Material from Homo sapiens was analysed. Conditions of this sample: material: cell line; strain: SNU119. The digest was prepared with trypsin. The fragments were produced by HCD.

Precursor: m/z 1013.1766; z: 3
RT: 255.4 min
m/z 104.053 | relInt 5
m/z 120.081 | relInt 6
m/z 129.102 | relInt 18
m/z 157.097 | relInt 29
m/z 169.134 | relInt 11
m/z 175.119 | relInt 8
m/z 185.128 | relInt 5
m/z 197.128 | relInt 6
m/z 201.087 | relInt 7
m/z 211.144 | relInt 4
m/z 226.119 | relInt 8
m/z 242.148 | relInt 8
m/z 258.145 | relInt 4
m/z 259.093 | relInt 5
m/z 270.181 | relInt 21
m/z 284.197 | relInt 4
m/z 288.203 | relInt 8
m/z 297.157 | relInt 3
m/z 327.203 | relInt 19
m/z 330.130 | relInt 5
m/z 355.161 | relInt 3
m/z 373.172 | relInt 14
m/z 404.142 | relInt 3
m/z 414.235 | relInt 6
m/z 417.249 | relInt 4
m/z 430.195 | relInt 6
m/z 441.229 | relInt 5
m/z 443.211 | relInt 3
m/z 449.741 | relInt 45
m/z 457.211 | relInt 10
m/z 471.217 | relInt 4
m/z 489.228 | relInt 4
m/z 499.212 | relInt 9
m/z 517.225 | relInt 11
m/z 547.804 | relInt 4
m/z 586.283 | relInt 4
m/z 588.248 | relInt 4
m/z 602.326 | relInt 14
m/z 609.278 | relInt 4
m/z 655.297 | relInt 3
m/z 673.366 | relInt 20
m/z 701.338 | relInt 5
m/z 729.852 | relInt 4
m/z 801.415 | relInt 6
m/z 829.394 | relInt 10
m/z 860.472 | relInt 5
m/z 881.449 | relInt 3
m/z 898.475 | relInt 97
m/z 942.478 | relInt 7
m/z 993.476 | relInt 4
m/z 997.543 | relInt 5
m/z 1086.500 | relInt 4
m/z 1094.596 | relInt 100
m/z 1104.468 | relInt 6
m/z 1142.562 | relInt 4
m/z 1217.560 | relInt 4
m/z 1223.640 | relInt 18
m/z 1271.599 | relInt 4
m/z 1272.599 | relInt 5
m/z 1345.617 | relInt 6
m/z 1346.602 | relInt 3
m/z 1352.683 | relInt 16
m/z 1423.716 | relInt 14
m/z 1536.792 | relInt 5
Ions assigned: 104.053 (M immonium), 129.102 (a1), 157.097 (b1), 169.134 (internal-PV-CO), 175.119 (y1), 185.128 (internal-LA), 197.128 (internal-PV), 201.087 (internal-AE), 211.144 (internal-PL), 226.119 (internal-PQ), 242.148 (internal-LQ), 258.145 (internal-LGS), 259.093 (internal-EE), 270.181 (b2), 288.203 (y2), 297.157 (internal-PQA), 327.203 (b3), 330.130 (internal-AEE), 373.172 (internal-LGSD), 414.235 (b4), 417.249 (y3), 441.229 (y8-NH3^2), 443.211 (internal-LAEE), 449.741 (y8^2), 457.211 (internal-PLMD), 547.804 (y10^2), 586.283 (b6), 588.248 (internal-PLMDM), 602.326 (y5), 673.366 (y6), 701.338 (internal-PLMDML), 801.415 (y7), 881.449 (y8-NH3), 898.475 (y8), 997.543 (y9), 1094.596 (y10), 1223.640 (y11), 1352.683 (y12), 1423.716 (y13), 1536.792 (y14)
Rank 1: (+43.01)-LLGSDGSPLMDMLQLAEEPVPQAGQELR, 99%
Mods: carbamylation on the N-terminus
Molecular formula: C129H213N35O45S2
Calculated mass: 3036.4896 Da
Precursor error: +6.0 ppm
Cleavages seen: 18 of 27
Protein: Nicotinate phosphoribosyltransferase (NAPRT, Q6XQN6)
Organism: Homo sapiens